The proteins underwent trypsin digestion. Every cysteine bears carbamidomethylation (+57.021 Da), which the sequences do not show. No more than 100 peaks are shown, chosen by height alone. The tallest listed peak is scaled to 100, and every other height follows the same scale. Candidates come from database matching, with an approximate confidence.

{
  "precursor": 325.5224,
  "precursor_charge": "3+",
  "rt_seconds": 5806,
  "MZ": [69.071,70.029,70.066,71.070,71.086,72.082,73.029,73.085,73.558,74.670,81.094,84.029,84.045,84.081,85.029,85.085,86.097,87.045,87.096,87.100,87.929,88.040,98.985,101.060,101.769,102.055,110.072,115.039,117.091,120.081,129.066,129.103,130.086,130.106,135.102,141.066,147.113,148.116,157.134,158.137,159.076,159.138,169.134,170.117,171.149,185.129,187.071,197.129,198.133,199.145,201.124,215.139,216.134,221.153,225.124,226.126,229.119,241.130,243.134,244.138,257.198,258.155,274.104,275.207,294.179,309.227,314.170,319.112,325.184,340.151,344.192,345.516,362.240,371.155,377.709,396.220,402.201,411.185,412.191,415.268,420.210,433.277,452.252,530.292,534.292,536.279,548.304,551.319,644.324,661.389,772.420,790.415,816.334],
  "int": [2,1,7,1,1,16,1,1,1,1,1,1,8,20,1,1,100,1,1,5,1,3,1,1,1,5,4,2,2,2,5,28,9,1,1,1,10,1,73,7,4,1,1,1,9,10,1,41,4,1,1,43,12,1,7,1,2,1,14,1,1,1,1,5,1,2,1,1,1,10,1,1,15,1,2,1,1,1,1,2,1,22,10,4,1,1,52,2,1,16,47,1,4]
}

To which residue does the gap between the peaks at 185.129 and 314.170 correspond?
Between the peaks lies a gap of 129.041, matching glutamate (E), for which the residue mass is 129.043.

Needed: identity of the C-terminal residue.
Lysine (K)

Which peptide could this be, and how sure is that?
* ALEIDASKK | 0.99

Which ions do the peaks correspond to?
86.097 L/I immonium, 157.134 a2, 548.304 y5, 772.420 y7-18, 215.139 int(LE-28), 129.103 y1-18, 433.277 y4, 84.081 K-17 immonium, 661.389 y6, 362.240 y3, 243.134 int(LE), 216.134 int(SK), 147.113 y1, 185.129 b2, 130.086 y1-17, 84.045 E-18 immonium, 225.124 int(LE-18), 158.137 a2 isotope, 87.100 L/I immonium isotope, 275.207 y2, 102.055 E immonium, 159.076 int(AS), 530.292 y5-18, 88.040 D immonium, 229.119 int(ID), 415.268 y4-18, 141.066 int(AS-18), 130.106 y1-18 isotope, 187.071 int(DA), 314.170 b3, 274.104 int(DAS), 85.085 K-17 immonium isotope, 226.126 int(LE-18) isotope, 201.124 int(ID-28), 402.201 int(DASK), 257.198 y2-18, 244.138 int(LE) isotope, 148.116 y1 isotope

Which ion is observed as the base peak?
The ion L/I immonium accounts for m/z 86.097: the immonium ion of leucine or isoleucine.